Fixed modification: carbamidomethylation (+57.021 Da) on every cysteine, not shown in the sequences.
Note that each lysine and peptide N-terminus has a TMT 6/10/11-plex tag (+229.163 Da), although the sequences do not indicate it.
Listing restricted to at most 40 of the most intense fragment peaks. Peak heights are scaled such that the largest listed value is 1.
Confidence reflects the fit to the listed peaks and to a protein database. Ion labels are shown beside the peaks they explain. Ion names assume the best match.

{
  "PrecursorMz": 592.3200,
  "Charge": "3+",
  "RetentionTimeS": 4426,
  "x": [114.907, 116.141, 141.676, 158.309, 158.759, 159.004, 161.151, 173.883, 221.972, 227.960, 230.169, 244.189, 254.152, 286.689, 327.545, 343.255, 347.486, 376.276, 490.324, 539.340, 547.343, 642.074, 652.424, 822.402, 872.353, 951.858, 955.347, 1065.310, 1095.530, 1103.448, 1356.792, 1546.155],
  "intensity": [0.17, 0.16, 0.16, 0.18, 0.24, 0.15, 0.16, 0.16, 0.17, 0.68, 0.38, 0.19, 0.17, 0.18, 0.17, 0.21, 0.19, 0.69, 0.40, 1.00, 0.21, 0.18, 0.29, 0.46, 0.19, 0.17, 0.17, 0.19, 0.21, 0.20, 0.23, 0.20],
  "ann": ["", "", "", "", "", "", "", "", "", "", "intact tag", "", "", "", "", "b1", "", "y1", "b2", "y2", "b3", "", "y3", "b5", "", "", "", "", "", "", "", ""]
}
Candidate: LFGCDTAELYK
Match confidence: 99%
PTMs: only the fixed ones
Molecular formula: C75[13C]8H129N15[15N]2O23S
Backbone bonds with an ion: 7 of 10
Measured neutral mass: 1773.938 Da

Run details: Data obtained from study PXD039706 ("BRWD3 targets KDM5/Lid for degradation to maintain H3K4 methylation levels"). The sample was prepared from Drosophila melanogaster. Sample details: material: embryos; time: 18-24 h after egg laying; extract: anti-HA immunoprecipitation; mixed conditions: BRWD3-HA IP and Oregon-R control IP, 3 replicates each. enzyme=trypsin. Fragmentation: HCD; instrument: Orbitrap Fusion.